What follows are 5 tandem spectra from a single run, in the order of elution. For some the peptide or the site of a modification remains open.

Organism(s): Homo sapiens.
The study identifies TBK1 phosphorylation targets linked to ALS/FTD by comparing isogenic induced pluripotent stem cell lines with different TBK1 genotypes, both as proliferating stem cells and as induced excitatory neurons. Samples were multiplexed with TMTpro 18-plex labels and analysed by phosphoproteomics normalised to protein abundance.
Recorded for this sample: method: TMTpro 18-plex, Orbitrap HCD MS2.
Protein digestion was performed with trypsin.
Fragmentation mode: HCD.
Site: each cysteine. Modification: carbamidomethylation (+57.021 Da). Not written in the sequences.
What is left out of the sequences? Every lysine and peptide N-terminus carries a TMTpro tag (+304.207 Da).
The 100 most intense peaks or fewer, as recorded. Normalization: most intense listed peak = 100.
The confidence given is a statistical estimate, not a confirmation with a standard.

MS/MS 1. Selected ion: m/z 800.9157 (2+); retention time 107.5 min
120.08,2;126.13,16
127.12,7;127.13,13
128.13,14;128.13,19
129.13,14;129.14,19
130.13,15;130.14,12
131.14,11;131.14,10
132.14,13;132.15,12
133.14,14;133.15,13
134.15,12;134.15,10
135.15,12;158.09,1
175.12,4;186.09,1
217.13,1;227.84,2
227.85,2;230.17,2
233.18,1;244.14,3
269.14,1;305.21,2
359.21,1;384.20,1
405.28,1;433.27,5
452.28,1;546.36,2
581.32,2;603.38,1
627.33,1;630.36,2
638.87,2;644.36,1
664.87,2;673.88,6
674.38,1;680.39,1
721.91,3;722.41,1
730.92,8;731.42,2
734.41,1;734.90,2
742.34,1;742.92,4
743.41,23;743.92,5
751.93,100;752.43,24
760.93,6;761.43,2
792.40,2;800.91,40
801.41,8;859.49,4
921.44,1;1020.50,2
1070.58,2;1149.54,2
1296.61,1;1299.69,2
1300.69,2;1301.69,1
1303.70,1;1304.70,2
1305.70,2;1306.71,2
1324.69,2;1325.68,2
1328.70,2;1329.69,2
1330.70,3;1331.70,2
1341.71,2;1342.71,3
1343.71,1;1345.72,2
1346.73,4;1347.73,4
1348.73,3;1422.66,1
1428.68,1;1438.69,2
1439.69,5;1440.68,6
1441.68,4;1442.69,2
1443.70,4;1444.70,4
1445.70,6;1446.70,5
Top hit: FEVSSASNAQTR
Confidence: 0.90
Modified residues: only the fixed ones; Calculated mass: 1599.8177 Da; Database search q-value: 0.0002; Observed mass: 1599.817 Da; Residues the ladder does not order: S4-T11
Annotated peaks: y1 175.12, y9 921.44, y10 1020.50, y11 1149.54, b1 452.28, b2 581.32, b3 680.39, y1-17 158.09, precursor-17(2+) 792.40, precursor(2+) 800.91, imm. F 120.08, tag ion 305.21, tag reporter 126.13, tag reporter 127.12, tag reporter 127.13, tag reporter 128.13, tag reporter 128.13, tag reporter 129.13, tag reporter 129.14, tag reporter 130.13, tag reporter 130.14, tag reporter 131.14, tag reporter 131.14, tag reporter 132.14, tag reporter 132.15, tag reporter 133.14, tag reporter 133.15, tag reporter 134.15, tag reporter 134.15, tag reporter 135.15, precursor(2+)+i 801.41

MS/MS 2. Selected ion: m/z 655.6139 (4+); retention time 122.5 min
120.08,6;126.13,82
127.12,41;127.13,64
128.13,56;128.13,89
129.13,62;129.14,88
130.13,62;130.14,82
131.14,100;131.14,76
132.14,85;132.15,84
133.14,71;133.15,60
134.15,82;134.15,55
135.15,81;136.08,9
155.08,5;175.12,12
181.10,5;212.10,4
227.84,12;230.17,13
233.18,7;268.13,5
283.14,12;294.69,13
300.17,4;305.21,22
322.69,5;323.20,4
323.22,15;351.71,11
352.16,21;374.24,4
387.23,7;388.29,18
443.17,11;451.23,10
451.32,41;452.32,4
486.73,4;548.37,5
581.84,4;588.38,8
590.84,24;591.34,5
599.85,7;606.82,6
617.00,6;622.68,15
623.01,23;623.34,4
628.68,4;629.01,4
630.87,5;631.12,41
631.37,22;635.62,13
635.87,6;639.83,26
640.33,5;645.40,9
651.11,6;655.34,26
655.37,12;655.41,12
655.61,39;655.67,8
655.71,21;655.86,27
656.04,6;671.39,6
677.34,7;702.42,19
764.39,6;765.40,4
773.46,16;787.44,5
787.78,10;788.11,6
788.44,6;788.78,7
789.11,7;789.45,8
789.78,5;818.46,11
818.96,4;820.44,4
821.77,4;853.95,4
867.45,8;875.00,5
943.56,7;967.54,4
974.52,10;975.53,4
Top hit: SSS(ph)EAKPTSLGLAGGHK
Confidence: 0.45
Lower-ranked matches: SS(ph)SEAKPTSLGLAGGHK (prob. 0.45); S(ph)SSEAKPTSLGLAGGHK (prob. 0.10)
Observed mass: 2618.426 Da
Annotated peaks (first sequence): y1 451.32, y2 588.38, y2(2+) 294.69, y3 645.40, y3(2+) 323.20, y4 702.42, y4(2+) 351.71, y5 773.46, y5(2+) 387.23, y7 943.56, y11(2+) 671.39, b6(2+) 639.83, b11(2+) 867.45, b4-98 677.34, b6-98(2+) 590.84, b11-98(2+) 818.46, b12-98(2+) 875.00, b15-98(2+) 967.54, precursor-98(4+) 631.12, precursor-18(4+) 651.11, precursor(4+) 655.61, tag ion 305.21, tag reporter 126.13, tag reporter 127.12, tag reporter 127.13, tag reporter 128.13, tag reporter 128.13, tag reporter 129.13, tag reporter 129.14, tag reporter 130.13, tag reporter 130.14, tag reporter 131.14, tag reporter 131.14, tag reporter 132.14, tag reporter 132.15, tag reporter 133.14, tag reporter 133.15, tag reporter 134.15, tag reporter 134.15, tag reporter 135.15, y1+i 452.32, b6-98(2+)+i 591.34, precursor-98(4+)+i 631.37, b6(2+)+i 640.33, precursor(4+)+i 655.86, b11-98(2+)+i 818.96

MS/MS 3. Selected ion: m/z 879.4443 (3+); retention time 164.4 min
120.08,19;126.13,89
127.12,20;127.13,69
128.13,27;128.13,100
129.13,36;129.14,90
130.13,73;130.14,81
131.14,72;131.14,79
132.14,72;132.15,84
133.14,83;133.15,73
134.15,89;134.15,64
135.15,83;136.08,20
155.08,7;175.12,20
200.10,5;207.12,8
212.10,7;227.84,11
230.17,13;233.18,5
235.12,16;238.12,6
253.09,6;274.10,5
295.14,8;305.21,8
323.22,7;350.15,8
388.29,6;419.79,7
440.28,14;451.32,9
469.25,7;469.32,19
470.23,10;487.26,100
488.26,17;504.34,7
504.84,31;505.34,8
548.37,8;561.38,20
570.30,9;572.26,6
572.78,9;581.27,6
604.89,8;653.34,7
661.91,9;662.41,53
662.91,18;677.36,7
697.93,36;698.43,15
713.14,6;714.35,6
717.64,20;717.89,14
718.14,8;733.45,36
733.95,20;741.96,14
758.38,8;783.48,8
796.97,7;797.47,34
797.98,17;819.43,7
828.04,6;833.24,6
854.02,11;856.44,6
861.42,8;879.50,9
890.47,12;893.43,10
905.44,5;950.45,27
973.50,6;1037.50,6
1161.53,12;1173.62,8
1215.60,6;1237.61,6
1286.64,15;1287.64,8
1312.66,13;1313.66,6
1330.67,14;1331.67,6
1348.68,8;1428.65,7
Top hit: GWETDGPPAALSIM(ox)AQSTSIQR
Confidence: 0.90
Modified residues: oxidation on M14; Calculated mass: 2635.3237 Da; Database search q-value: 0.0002; Observed mass: 2635.311 Da; Residues the ladder does not order: G1-E3, T4-D5, P7-A9, S12-I13, Q16-Q21
Annotated peaks: y1 175.12, y7 819.43, y8 890.47, y9 1037.50, y11 1237.61, b3 677.36, b5 893.43, b6 950.45, b9 1215.60, b10 1286.64, y9-64 973.50, y11-64 1173.62, tag ion 305.21, tag reporter 126.13, tag reporter 127.12, tag reporter 127.13, tag reporter 128.13, tag reporter 128.13, tag reporter 129.13, tag reporter 129.14, tag reporter 130.13, tag reporter 130.14, tag reporter 131.14, tag reporter 131.14, tag reporter 132.14, tag reporter 132.15, tag reporter 133.14, tag reporter 133.15, tag reporter 134.15, tag reporter 134.15, tag reporter 135.15, b10+i 1287.64

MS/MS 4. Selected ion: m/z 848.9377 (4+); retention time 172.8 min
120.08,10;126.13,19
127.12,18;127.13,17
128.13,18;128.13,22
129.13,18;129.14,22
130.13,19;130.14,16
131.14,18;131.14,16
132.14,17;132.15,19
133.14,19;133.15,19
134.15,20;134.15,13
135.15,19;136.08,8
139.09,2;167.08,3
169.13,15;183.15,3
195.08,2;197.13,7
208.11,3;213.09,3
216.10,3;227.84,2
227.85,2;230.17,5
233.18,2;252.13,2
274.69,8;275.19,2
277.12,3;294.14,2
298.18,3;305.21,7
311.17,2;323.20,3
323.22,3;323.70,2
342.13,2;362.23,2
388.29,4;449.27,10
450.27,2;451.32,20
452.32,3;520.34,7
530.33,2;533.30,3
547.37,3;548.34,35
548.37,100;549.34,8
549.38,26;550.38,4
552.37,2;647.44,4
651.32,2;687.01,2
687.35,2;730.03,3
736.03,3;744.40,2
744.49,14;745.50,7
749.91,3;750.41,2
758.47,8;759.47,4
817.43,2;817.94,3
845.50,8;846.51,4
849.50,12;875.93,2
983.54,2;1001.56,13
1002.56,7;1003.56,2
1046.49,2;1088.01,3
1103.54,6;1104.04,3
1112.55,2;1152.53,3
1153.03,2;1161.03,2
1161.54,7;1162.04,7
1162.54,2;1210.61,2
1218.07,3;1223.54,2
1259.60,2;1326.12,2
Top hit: GSVPLSSS(ph)PPATHFPDETEITNPVPK
Confidence: 0.70
Lower-ranked matches: GSVPLSS(ph)SPPATHFPDETEITNPVPK (prob. 0.15)
Observed mass: 3391.722 Da
Annotated peaks (first sequence): y1 451.32, y2 548.37, y2(2+) 274.69, y3 647.44, y4 744.49, b1 362.23, b2 449.27, b3 548.34, b5 758.47, b6 845.50, b19(2+) 1161.03, b3-18 530.33, b8-98 1001.56, a3 520.34, internal VP-28 169.13, internal VP 197.13, internal PD 213.09, internal TN 216.10, internal PLS 298.18, internal NPV 311.17, internal PDE 342.13, internal PPATHF 651.32, imm. F 120.08, tag ion 305.21, tag reporter 126.13, tag reporter 127.12, tag reporter 127.13, tag reporter 128.13, tag reporter 128.13, tag reporter 129.13, tag reporter 129.14, tag reporter 130.13, tag reporter 130.14, tag reporter 131.14, tag reporter 131.14, tag reporter 132.14, tag reporter 132.15, tag reporter 133.14, tag reporter 133.15, tag reporter 134.15, tag reporter 134.15, tag reporter 135.15, y2(2+)+i 275.19, b2+i 450.27, y1+i 452.32, b3+i 549.34, y2+i 549.38, y2+2i 550.38, y4+i 745.50, b5+i 759.47, b6+i 846.51, b8-98+i 1002.56, b8-98+2i 1003.56

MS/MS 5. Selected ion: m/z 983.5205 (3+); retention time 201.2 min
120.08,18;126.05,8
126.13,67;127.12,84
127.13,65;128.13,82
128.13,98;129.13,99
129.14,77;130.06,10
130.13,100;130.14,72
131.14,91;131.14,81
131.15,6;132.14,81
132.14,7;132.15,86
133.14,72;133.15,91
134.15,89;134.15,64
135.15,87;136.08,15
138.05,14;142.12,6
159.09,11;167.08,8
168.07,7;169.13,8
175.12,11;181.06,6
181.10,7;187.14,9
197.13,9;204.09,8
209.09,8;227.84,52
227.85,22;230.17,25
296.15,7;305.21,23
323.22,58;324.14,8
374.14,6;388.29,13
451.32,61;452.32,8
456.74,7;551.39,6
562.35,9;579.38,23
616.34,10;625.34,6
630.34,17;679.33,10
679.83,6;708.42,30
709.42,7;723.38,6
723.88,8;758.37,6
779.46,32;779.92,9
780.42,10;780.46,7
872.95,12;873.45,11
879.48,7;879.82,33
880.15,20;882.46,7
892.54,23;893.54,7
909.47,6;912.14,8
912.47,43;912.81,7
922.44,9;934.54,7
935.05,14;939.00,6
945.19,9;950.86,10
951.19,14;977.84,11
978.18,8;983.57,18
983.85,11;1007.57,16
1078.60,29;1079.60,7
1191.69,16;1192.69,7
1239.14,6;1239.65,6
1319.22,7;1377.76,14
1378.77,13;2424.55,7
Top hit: LT(ph)PPESQSPLHWLADLAEQK
Confidence: 0.50
Lower-ranked matches: LTPPES(ph)QSPLHWLADLAEQK (prob. 0.25); LTPPESQS(ph)PLHWLADLAEQK (prob. 0.25)
Observed mass: 2947.540 Da
Annotated peaks (first sequence): y1 451.32, y2 579.38, y3 708.42, y4 779.46, y5 892.54, y6 1007.57, y7 1078.60, y8 1191.69, y9 1377.76, y2-17 562.35, precursor-98(3+) 950.86, precursor-17(3+) 977.84, imm. W 159.09, tag ion 305.21, tag reporter 126.13, tag reporter 127.12, tag reporter 127.13, tag reporter 128.13, tag reporter 128.13, tag reporter 129.13, tag reporter 129.14, tag reporter 130.13, tag reporter 130.14, tag reporter 131.14, tag reporter 131.14, tag reporter 131.15, tag reporter 132.14, tag reporter 132.14, tag reporter 132.15, tag reporter 133.14, tag reporter 133.15, tag reporter 134.15, tag reporter 134.15, tag reporter 135.15, y1+i 452.32, y3+i 709.42, y4+i 780.46, y5+i 893.54, precursor-98(3+)+i 951.19, precursor-17(3+)+i 978.18, y7+i 1079.60, y8+i 1192.69, y9+i 1378.77